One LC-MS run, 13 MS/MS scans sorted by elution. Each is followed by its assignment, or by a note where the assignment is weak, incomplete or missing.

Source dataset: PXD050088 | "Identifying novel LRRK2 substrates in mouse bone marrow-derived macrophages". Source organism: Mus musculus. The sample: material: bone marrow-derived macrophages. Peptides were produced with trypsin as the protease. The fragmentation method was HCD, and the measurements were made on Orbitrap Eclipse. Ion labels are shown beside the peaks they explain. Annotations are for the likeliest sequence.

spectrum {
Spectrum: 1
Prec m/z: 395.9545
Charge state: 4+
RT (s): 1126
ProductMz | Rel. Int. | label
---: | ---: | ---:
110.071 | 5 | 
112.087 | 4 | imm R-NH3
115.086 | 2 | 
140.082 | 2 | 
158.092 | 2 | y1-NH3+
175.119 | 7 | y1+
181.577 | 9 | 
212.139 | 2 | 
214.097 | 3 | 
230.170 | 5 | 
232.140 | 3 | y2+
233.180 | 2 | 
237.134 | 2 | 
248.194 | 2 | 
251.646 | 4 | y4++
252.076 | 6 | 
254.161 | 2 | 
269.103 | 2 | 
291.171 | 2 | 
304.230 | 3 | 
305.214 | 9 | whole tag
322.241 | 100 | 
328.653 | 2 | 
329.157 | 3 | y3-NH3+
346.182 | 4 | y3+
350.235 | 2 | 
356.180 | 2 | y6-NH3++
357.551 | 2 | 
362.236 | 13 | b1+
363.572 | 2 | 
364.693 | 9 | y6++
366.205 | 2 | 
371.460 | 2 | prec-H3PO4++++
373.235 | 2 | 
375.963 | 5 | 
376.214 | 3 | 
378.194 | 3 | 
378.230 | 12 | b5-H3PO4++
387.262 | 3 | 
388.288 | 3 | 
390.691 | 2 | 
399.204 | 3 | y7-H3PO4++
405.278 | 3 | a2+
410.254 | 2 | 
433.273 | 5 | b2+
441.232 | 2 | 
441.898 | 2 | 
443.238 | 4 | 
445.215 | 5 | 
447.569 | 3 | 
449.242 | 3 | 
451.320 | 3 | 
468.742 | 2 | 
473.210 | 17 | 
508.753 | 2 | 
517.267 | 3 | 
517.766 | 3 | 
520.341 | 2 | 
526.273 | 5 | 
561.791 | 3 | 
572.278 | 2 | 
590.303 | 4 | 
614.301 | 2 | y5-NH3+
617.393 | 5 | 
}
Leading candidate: [TMTpro]-GAPRS[Phospho]PERNGR (firm, 99%)
PTMs: a TMTpro tag on the N-terminus and phosphorylation on S5 | Precursor error: -1.0 ppm | Matched intensity: 25%

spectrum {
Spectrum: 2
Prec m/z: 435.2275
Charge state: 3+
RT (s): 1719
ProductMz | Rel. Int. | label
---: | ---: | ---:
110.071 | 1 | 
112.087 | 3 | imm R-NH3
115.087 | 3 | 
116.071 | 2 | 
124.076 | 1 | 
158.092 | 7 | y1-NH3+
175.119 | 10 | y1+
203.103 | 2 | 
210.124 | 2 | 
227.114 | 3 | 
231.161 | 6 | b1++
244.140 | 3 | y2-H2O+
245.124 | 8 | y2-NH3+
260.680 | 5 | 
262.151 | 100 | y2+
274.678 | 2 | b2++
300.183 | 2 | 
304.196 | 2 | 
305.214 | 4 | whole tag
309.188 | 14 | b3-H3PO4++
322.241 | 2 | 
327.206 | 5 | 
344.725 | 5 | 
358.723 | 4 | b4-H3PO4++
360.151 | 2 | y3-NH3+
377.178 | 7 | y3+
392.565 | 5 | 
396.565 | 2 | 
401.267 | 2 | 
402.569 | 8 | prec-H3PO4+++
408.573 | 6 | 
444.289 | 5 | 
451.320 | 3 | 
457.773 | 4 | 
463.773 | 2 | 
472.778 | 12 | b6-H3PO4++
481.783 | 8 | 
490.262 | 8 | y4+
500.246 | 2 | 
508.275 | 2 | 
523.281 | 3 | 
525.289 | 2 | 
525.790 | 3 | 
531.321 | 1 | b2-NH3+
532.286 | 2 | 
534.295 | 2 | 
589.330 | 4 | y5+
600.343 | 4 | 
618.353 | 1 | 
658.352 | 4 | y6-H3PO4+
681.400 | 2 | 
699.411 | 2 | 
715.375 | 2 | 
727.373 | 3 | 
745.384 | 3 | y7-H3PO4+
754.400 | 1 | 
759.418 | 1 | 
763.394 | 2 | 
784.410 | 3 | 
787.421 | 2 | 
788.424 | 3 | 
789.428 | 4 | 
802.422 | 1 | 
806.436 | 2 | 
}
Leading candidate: [TMTpro]-RSS[Phospho]VLDSR (firm, 98%)
PTMs: a TMTpro tag on the N-terminus and phosphorylation on S3 | Precursor error: -0.8 ppm | Matched intensity: 63%

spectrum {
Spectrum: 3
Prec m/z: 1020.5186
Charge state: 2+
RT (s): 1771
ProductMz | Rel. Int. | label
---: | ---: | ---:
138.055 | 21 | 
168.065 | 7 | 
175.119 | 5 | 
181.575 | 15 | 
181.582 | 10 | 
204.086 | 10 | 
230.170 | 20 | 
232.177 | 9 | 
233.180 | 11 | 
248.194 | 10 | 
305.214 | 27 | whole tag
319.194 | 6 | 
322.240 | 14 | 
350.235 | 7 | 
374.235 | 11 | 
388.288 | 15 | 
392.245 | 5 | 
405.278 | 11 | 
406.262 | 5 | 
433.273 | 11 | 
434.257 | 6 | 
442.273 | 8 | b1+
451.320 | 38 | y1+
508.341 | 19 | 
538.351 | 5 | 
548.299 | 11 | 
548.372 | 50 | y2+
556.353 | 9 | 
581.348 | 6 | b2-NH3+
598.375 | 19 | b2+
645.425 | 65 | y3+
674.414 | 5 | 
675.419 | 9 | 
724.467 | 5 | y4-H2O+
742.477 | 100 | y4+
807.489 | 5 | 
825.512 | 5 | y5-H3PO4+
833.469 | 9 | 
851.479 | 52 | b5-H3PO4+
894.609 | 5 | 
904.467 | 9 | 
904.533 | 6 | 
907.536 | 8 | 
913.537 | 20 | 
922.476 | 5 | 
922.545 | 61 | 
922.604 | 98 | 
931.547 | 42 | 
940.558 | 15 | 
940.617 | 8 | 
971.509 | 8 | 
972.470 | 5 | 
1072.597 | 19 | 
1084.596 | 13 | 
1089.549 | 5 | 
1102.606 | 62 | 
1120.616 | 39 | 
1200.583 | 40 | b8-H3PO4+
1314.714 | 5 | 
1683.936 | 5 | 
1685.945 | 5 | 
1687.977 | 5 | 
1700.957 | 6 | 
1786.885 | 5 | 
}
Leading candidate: [TMTpro]-HRPSS[Phospho]PAT[Phospho]PPPK[TMTpro] (fair, 75%); alternatively [TMTpro]-HRPS[Phospho]SPAT[Phospho]PPPK[TMTpro] (speculative, 25%)

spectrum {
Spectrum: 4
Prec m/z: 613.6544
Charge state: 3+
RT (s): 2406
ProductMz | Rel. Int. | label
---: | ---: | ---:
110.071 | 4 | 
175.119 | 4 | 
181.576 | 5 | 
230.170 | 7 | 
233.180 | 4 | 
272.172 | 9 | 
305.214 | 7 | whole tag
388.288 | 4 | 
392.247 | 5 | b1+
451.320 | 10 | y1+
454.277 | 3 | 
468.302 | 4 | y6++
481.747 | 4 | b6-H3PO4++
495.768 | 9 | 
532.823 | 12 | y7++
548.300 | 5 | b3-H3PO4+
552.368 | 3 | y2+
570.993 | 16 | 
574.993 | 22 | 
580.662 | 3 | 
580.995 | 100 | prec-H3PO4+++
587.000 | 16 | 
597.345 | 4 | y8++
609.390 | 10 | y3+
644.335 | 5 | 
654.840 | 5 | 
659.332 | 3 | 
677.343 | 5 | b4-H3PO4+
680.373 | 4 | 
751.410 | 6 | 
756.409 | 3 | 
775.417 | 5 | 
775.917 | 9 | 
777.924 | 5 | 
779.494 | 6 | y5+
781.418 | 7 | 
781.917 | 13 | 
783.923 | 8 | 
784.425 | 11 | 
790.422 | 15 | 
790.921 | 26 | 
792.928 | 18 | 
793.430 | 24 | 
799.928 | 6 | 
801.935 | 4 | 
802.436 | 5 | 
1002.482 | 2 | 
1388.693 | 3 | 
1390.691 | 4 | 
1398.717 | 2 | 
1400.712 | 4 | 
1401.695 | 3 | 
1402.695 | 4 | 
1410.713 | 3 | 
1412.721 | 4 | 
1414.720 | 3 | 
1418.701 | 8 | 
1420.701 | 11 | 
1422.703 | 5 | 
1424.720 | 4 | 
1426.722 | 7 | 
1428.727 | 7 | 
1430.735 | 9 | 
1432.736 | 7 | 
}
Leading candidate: [TMTpro]-SSS[Phospho]EERGLGTK[TMTpro] (tentative, 50%); alternatively [TMTpro]-SS[Phospho]SEERGLGTK[TMTpro] (tentative, 50%)

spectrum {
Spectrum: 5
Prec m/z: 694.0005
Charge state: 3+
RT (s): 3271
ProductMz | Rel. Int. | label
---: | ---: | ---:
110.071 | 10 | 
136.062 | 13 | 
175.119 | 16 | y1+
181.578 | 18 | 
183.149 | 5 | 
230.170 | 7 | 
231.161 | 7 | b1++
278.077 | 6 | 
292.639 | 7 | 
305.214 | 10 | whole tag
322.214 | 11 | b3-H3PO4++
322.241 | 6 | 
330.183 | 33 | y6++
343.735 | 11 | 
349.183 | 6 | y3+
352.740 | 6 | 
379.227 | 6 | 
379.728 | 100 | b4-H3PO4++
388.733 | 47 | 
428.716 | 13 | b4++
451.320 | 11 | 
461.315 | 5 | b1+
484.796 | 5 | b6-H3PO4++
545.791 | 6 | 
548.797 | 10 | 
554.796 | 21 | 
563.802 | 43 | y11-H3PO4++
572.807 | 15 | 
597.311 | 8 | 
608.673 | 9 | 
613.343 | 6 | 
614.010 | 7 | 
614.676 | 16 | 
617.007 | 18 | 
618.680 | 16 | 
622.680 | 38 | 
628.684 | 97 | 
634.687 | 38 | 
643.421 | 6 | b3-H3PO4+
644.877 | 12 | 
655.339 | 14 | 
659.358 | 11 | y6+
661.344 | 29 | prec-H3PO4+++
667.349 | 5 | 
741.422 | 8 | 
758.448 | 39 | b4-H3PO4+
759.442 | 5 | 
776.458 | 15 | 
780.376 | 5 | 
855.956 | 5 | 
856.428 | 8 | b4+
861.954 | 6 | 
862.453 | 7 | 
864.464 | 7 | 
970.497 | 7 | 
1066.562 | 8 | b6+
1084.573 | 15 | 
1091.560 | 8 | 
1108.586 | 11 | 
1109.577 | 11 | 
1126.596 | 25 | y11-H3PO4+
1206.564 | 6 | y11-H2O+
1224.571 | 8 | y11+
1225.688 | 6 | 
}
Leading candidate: [TMTpro]-RIS[Phospho]DPLTSS[Phospho]PGRSSR (fair, 75%); alternatively [TMTpro]-RIS[Phospho]DPLTS[Phospho]SPGRSSR (speculative, 15%); alternatively [TMTpro]-RIS[Phospho]DPLT[Phospho]SSPGRSSR (speculative, 5%)

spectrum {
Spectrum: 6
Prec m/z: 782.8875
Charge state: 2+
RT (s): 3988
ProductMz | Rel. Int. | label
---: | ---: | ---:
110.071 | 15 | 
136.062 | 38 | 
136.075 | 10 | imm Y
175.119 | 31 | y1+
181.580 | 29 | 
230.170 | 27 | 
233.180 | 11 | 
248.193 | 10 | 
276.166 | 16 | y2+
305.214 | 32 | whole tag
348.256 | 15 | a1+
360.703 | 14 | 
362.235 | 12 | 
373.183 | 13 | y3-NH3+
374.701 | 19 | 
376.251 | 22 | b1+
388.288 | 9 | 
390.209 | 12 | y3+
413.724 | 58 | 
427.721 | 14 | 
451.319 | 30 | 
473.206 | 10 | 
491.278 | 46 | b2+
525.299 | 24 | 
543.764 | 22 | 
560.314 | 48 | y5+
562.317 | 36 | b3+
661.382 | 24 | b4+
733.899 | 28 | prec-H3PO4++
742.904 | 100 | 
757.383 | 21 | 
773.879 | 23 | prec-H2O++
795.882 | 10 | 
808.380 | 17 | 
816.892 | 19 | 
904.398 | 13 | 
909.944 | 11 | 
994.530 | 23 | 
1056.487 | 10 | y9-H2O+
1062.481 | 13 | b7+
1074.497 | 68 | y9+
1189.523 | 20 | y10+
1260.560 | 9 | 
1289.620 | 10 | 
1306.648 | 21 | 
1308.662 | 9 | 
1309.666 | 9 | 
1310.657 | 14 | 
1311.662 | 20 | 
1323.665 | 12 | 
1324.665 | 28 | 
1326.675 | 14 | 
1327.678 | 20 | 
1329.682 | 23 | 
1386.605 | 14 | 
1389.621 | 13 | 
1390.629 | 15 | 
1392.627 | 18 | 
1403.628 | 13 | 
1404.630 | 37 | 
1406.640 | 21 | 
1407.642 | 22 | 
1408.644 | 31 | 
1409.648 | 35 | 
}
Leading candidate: [TMTpro]-ADAVY[Phospho]TGLNTR (firm, 99%)
PTMs: a TMTpro tag on the N-terminus and phosphorylation on Y5 | Precursor error: -0.9 ppm | Matched intensity: 33%

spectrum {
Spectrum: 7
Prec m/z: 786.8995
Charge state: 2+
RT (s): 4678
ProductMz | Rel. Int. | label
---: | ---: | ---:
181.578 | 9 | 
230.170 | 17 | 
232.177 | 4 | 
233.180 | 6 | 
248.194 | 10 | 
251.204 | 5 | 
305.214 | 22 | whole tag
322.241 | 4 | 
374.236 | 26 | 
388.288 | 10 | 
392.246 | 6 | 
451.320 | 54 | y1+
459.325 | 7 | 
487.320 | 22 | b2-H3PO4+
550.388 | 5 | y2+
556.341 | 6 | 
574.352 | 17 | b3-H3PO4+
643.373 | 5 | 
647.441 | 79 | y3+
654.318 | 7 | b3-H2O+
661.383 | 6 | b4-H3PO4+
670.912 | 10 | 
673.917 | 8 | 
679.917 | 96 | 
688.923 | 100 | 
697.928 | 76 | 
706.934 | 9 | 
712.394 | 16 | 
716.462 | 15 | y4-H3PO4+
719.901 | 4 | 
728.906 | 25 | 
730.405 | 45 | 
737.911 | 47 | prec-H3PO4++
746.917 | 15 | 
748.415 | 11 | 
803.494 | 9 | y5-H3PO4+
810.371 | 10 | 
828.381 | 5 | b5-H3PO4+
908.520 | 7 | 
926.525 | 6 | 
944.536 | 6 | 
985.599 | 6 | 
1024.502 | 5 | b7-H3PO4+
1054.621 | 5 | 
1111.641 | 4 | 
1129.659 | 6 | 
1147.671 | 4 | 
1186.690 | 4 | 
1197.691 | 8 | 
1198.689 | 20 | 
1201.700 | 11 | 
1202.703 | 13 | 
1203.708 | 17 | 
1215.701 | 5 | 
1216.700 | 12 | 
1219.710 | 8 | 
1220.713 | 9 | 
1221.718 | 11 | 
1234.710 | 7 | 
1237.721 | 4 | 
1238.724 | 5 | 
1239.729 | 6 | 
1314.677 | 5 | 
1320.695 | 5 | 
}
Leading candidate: [TMTpro]-S[Phospho]LSSS[Phospho]PVK[TMTpro] (fair, 65%); alternatively [TMTpro]-SLS[Phospho]SS[Phospho]PVK[TMTpro] (speculative, 35%)

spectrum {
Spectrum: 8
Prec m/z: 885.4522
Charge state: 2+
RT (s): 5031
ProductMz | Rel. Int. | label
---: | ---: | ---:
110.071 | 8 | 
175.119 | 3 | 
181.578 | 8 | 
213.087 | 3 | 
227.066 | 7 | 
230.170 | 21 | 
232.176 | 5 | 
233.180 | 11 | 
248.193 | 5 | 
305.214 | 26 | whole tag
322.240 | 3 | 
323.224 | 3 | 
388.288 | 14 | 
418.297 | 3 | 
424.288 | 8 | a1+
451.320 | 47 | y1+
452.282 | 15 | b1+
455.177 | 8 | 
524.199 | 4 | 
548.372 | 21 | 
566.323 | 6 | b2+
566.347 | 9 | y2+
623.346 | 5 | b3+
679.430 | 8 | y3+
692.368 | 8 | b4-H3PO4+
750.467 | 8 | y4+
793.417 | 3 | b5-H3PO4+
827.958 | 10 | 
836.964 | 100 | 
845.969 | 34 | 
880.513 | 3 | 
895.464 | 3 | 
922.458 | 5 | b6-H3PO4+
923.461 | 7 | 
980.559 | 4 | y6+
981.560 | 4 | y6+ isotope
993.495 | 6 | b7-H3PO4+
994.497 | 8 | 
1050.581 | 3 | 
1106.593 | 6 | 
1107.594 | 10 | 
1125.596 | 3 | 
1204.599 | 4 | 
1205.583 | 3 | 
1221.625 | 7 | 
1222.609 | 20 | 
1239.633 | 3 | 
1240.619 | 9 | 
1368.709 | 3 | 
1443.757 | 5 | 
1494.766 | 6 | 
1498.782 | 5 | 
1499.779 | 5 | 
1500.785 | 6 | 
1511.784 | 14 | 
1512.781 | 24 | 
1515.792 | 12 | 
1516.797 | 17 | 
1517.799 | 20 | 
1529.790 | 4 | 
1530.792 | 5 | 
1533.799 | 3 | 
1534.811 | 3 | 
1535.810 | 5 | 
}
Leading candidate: [TMTpro]-FNGS[Phospho]TEALDK[TMTpro] (firm, 98%)
PTMs: a TMTpro tag on the N-terminus, phosphorylation on S4 and a TMTpro tag on K10 | Precursor error: +0.3 ppm | Matched intensity: 25%

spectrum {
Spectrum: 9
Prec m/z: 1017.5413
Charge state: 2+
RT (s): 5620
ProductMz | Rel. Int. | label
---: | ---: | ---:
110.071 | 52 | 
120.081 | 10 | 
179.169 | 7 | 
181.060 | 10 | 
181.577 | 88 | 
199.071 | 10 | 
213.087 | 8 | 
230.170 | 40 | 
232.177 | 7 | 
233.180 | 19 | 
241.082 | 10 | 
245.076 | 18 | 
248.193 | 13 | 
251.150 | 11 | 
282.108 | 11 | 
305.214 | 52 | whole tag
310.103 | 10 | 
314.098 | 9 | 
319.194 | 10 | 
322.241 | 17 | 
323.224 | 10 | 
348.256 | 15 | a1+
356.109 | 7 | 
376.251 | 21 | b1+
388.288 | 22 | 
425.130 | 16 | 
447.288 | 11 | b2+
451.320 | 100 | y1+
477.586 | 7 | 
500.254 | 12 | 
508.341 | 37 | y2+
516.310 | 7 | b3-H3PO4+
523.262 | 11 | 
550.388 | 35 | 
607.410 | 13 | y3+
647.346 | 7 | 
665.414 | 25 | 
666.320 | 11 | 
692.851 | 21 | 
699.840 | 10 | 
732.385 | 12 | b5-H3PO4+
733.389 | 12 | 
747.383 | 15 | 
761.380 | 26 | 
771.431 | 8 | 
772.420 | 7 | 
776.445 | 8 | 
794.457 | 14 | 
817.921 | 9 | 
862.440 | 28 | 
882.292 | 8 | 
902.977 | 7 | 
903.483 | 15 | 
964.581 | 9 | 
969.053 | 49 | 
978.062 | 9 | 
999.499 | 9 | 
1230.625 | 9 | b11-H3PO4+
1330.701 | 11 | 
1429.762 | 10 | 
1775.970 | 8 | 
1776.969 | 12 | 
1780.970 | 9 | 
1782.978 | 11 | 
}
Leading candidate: [TMTpro]-AAS[Phospho]TDLGAGEAVVGK[TMTpro] (fair, 80%); alternatively [TMTpro]-AAST[Phospho]DLGAGEAVVGK[TMTpro] (speculative, 20%)

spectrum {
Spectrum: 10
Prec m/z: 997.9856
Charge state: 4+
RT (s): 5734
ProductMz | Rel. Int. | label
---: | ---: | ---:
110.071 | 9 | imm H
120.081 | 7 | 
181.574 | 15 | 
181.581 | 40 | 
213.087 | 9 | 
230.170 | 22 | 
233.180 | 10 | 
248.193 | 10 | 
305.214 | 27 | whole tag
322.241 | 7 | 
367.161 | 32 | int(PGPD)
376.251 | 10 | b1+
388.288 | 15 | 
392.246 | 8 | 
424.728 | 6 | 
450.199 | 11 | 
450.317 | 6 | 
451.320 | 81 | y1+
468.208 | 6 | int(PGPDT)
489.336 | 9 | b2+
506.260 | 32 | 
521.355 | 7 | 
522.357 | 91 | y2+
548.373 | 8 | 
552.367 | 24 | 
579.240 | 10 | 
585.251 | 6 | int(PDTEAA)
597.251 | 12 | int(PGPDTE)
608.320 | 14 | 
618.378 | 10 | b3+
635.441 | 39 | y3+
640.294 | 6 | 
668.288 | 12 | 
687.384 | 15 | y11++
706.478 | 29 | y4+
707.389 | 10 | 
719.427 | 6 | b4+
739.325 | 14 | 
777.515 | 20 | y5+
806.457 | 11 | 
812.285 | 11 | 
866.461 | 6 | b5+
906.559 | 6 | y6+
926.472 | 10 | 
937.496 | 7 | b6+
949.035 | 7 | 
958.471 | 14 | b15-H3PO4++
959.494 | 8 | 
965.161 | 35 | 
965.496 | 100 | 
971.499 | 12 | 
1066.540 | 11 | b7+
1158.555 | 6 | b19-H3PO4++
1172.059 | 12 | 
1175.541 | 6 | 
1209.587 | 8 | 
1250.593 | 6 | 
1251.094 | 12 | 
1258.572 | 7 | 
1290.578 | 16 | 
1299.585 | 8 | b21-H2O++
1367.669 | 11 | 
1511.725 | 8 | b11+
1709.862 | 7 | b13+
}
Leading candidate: [TMTpro]-ALETM[Oxidation]AEQTTDVVHS[Phospho]PSTDTTPGPDTEAALAK[TMTpro] (good, 90%)
PTMs: a TMTpro tag on the N-terminus, oxidation on M5, phosphorylation on S15 and a TMTpro tag on K32 | Precursor error: -0.6 ppm | Matched intensity: 45%

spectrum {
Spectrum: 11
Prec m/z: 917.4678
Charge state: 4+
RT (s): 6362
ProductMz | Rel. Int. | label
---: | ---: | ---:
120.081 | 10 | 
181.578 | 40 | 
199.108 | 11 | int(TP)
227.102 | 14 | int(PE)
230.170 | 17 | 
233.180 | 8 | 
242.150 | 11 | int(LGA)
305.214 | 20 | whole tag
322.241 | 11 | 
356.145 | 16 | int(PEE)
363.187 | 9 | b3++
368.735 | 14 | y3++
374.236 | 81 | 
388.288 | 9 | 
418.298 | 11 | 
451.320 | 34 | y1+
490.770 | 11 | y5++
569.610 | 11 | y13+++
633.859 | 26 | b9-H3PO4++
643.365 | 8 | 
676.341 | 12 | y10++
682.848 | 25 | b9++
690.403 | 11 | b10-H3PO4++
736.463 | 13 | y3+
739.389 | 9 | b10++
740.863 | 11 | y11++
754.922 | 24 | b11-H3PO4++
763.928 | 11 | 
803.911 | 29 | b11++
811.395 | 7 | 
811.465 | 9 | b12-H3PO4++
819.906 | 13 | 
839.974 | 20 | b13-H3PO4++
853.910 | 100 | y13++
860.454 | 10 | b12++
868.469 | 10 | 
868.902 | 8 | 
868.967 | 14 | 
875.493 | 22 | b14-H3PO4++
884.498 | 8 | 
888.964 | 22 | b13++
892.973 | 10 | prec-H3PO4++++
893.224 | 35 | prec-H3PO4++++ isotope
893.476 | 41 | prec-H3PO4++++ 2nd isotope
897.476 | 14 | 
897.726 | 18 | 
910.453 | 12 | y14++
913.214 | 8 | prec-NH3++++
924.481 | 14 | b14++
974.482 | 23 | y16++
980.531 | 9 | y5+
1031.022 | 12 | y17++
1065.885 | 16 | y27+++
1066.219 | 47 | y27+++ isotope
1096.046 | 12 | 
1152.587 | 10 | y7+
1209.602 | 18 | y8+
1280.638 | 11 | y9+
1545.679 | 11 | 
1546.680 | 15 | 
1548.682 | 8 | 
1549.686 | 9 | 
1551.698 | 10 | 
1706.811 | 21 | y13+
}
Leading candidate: [TMTpro]-S[Phospho]PRTPVVQDLELGALPEEAAGGDEDREK[TMTpro] (firm, 98%)
PTMs: a TMTpro tag on the N-terminus, phosphorylation on S1 and a TMTpro tag on K28 | Precursor error: -0.4 ppm | Matched intensity: 68%

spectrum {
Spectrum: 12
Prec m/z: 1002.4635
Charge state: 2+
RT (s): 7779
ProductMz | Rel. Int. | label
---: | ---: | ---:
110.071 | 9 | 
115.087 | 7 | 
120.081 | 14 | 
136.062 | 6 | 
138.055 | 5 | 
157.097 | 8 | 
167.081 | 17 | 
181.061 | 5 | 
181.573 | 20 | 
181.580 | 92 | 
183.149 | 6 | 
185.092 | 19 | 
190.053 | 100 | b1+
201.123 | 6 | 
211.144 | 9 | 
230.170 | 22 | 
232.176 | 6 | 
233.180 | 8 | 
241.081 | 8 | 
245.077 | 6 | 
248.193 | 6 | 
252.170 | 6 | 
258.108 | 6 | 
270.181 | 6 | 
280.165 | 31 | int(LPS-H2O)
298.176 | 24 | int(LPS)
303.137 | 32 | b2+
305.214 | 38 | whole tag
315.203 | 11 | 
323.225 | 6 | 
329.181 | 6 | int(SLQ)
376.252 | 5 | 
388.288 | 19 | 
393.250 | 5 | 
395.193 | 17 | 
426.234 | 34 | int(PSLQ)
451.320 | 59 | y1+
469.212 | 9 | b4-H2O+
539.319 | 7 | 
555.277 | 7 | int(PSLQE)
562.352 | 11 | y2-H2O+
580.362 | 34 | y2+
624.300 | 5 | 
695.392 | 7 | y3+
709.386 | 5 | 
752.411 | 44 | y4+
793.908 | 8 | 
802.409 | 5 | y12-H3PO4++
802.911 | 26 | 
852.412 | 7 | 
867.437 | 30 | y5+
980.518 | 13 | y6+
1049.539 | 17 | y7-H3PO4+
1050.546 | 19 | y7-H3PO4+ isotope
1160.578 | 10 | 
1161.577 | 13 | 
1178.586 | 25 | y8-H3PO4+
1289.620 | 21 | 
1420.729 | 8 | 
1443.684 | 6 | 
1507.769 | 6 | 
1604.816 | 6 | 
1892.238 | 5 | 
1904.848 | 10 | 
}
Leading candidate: [Acetyl]-M[Oxidation]LPSLQES[Phospho]LDGDEK[TMTpro] (firm, 98%)
PTMs: acetylation on the N-terminus, oxidation on M1, phosphorylation on S8 and a TMTpro tag on K14 | Precursor error: -0.3 ppm | Matched intensity: 52%

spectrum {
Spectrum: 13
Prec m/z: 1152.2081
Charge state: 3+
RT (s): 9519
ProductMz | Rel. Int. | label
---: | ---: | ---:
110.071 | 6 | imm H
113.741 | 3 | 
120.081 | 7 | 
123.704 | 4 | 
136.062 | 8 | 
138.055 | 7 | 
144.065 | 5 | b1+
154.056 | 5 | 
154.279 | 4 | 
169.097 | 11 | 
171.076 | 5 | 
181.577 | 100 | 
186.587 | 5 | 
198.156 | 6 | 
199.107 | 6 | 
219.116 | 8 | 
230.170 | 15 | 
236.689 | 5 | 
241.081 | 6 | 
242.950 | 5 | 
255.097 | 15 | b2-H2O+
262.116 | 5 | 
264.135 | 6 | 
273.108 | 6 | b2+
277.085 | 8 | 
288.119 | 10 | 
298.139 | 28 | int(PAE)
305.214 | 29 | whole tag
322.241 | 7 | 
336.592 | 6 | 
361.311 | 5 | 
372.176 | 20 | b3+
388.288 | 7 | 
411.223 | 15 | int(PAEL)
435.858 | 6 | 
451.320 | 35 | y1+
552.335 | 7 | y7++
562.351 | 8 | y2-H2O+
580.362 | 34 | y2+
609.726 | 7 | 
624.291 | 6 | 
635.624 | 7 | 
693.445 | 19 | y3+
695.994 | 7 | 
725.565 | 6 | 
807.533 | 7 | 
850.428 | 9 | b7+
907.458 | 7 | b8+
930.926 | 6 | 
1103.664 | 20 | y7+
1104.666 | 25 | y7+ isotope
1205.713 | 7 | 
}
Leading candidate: [Acetyl]-TEVLDLHGQDSDGGSEEM[Oxidation]VLT[Phospho]PAELIEK[TMTpro] (tentative, 50%); alternatively [Acetyl]-TEVLDLHGQDS[Phospho]DGGSEEM[Oxidation]VLTPAELIEK[TMTpro] (speculative, 20%); alternatively [Acetyl]-TEVLDLHGQDSDGGS[Phospho]EEM[Oxidation]VLTPAELIEK[TMTpro] (speculative, 15%)